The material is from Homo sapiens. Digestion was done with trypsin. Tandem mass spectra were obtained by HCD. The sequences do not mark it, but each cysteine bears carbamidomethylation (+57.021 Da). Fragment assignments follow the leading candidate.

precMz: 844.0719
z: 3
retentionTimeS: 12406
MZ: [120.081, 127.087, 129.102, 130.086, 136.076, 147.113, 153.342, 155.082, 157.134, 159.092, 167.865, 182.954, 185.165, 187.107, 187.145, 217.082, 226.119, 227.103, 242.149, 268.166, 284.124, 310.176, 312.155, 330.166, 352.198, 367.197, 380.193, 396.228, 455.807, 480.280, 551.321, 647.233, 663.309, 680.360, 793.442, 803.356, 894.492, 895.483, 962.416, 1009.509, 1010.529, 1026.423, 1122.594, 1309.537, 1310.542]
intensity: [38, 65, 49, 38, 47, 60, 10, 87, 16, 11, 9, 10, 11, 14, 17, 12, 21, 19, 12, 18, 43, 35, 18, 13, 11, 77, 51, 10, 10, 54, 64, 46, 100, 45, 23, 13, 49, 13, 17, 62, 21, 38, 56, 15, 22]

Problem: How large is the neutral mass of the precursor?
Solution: Applying (m/z − 1.00728) × 3 yields 2529.194 Da.

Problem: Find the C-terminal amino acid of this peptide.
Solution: Residue: lysine (K).

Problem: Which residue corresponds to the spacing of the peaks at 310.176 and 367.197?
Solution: The spacing comes out at 57.021. That corresponds to glycine (G), residue mass 57.021.

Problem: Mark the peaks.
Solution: 147.113 y1 +K; 310.176 y2 +Y; 367.197 y3 +G; 480.280 y4 +L; 551.321 y5 +A; 680.360 y6 +E; 793.442 y7 +L; 894.492 y8 +T; 1009.509 y9 +D; 1122.594 y10 +L; 155.082 b2 +GP; 284.124 b3 +E; 663.309 b7; 1309.537 b13; 129.102 y1-H2O; 130.086 y1-NH3; 127.087 a2; 217.082 internal-DT; 226.119 internal-PQ; 227.103 internal-PE; 242.149 internal-ALG; 312.155 internal-LDT-H2O; 330.166 internal-LDT; 380.193 internal-PGPQ; 647.233 internal-PTM[Oxidation]EGD; 136.076 Imm-Y; 1310.542 b13 13C

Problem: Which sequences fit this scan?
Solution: GPEPGPQPTM[Oxidation]EGDVLDTLEALGYK
Match probability: 0.99

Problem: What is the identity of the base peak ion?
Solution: The ion b7 accounts for m/z 663.309: the first 7 residues (GPEPGPQ), charge 1+.

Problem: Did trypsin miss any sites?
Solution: None were missed.

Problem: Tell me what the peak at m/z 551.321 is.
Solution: Ion: y5. m/z: 551.321. Corresponds to the last 5 residues (ALGYK), charge 1+.